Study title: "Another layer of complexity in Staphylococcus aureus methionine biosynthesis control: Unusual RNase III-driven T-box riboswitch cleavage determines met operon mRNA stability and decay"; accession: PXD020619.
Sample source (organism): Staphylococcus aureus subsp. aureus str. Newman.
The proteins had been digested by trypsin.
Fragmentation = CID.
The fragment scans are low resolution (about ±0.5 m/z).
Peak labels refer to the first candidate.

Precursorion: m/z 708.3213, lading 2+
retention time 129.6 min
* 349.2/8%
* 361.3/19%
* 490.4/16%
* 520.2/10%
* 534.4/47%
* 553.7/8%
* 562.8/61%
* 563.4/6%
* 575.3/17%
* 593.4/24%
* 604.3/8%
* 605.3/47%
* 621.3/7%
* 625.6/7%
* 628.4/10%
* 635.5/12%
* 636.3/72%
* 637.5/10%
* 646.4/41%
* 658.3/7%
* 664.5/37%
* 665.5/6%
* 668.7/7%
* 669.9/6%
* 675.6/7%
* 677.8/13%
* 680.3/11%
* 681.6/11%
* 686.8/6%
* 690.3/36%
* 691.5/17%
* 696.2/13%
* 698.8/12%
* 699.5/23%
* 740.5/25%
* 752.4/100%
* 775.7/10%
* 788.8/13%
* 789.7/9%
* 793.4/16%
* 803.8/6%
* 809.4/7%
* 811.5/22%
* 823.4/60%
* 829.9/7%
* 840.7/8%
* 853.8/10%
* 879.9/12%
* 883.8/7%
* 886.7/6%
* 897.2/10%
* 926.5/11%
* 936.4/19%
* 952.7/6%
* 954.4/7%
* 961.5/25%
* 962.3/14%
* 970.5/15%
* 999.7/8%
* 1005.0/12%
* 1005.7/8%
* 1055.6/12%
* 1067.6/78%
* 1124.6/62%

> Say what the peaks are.
349.2 [b4], 361.3 [y2], 490.4 [y3], 534.4 [y8^2+], 562.8 [y9^2+], 575.3 [b6-H2O], 593.4 [b6], 605.3 [y4], 636.3 [y10^2+], 646.4 [b7-H2O], 664.5 [b7], 665.5 [b7 iso1], 699.5 [p-H2O^2+], 752.4 [y5], 793.4 [b8-H2O], 811.5 [b8], 823.4 [y6], 926.5 [b9], 970.5 [y7], 1055.6 [b10], 1067.6 [y8], 1124.6 [y9]

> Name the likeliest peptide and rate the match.
SGFGPFAFDEWR (99%)

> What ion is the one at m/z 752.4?
The identity of the m/z 752.4 peak is y5: the last 5 residues (FDEWR), charge 1+.

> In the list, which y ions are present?
y2, y3, y4, y5, y6, y7, y8, y9 and y10.

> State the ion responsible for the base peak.
Identity of m/z 752.4: y5 - the last 5 residues (FDEWR), charge 1+.

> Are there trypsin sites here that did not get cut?
No site was missed.